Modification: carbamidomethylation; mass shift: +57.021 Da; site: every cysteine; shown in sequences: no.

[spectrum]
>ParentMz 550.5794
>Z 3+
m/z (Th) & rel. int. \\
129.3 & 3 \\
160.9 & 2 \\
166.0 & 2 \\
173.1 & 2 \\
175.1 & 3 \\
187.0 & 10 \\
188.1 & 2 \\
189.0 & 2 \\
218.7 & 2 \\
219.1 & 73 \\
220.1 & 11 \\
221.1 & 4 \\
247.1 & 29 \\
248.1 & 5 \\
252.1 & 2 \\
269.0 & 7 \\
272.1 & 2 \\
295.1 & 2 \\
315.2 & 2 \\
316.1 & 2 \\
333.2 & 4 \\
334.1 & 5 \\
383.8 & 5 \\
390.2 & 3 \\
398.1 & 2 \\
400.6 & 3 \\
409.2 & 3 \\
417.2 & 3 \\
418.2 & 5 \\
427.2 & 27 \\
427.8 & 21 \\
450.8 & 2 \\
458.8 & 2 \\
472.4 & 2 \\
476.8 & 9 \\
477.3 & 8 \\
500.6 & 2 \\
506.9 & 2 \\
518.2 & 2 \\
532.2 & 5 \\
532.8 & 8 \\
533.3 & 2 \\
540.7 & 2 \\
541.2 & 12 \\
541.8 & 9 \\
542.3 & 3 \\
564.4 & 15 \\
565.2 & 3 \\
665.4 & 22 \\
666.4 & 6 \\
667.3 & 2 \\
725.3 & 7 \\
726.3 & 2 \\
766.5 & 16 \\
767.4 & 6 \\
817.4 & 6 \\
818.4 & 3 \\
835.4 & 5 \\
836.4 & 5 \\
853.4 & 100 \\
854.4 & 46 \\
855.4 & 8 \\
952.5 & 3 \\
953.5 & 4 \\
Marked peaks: y6+ (766.5), y7+ (853.4), y7++ (427.2), y8+ (952.5), y8++ (476.8), b2+ (219.1), y6+ isotope (767.4), y7+ isotope (854.4)
Ranked matches: {"MSRHEGVSCDACLK": "55%"}

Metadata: organism=Homo sapiens. Sample conditions: material: cervical cytology cells (ThinPrep liquid-based sample); method: Orbitrap Fusion, DDA. The proteins had been digested by trypsin. Fragment m/z values are accurate only to about 0.5.